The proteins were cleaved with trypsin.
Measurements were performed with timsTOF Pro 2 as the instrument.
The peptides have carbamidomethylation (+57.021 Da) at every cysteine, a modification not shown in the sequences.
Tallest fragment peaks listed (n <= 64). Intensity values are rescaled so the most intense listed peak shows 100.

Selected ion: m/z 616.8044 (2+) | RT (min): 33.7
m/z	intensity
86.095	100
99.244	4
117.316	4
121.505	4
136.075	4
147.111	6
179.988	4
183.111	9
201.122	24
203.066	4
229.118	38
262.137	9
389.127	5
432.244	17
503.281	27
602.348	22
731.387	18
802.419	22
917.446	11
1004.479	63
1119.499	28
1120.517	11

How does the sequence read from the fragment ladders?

The uncharged mass of the precursor at m/z 616.8044 (2+) is 1231.594 Da.

y ladder as read from the C-terminus, with water plus a proton (19.018) as the base:
y1 147.111: +128.093 = K
y2 262.137: +115.026 = D
y4 432.244: +170.107 = a gap, perhaps A + V, or G + L/I
y5 503.281: +71.037 = A
y6 602.348: +99.067 = V
y7 731.387: +129.039 = E
y8 802.419: +71.032 = A
y9 917.446: +115.027 = D
y10 1004.479: +87.033 = S
y11 1119.499: +115.020 = D
From the last y ion to the whole peptide (MH+): 113.10 = L/I

Result: LDSDAEVA{170.107}DK, incomplete where a mass is shown. Leu and Ile weigh the same, so both are written L.

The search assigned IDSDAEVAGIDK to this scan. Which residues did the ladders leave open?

GI accounts for the 170.107 gap (calc. 170.106).
The whole peptide comes to 1231.593 Da, against 1231.594 measured.

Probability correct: 0.99
Assignments: 147.11 [y1]; 262.14 [y2]; 432.24 [y4]; 503.28 [y5]; 602.35 [y6]; 731.39 [y7]; 802.42 [y8]; 917.45 [y9]; 1004.48 [y10]; 1119.50 [y11]; 229.12 [b2]; 201.12 [a2]; 203.07 [DS internal]; 389.13 [DSDA internal]; 86.10 [imm(L/I)]